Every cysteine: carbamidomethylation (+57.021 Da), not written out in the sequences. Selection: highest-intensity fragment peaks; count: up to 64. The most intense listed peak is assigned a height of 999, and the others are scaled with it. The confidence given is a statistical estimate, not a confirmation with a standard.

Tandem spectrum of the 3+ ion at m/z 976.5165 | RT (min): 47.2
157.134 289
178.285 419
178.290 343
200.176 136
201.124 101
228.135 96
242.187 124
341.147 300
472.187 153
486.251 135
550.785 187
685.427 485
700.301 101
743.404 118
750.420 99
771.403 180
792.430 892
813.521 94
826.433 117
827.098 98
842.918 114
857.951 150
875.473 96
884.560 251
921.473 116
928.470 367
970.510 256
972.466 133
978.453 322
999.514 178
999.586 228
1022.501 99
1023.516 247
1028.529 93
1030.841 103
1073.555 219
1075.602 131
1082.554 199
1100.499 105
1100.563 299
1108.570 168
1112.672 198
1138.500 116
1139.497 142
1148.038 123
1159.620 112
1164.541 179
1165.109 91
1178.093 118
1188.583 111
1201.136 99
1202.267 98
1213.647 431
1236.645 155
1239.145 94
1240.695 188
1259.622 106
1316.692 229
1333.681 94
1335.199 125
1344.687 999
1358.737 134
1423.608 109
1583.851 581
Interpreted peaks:
y7 685.427
y8 813.521
y9 884.560
y10 999.586
y11 1112.672
y13 1358.737
y15 1583.851
y15^2+ 792.430
y16^2+ 857.951
b7 771.403
b9 999.514
b10 1100.563
b10^2+ 550.785
b11 1213.647
b12 1344.687
b15^2+ 842.918
b18^2+ 1022.501
b10-18 1082.554
a7 743.404
a12 1316.692
p-18^3+ 970.510
int. LS 201.124
int. PQD 341.147
int. MPQD 472.187
int. PQDMIN(+0.98) 700.301
Likeliest peptide: ERLSLGDLDTLMPQDMIN(+0.98)AKPISAAVK
Probability correct: 99%
Other candidates: none close
Mods: deamidation on N18
Chemical formula: C126H215N33O42S2
Calculated monoisotopic mass: 2926.5144 Da
Error: +4.5 ppm
Share of listed intensity explained: 54%
Bond coverage: 12 of 26
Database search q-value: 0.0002
Precursor neutral mass: 2926.528 Da

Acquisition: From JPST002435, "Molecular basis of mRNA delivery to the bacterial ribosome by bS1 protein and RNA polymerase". The biological source of the sample is Escherichia coli. The sample: fraction: peptide SEC fraction 6. Enzyme used for proteolysis: trypsin. MS2 spectra: HCD, acquired on Orbitrap Fusion Lumos.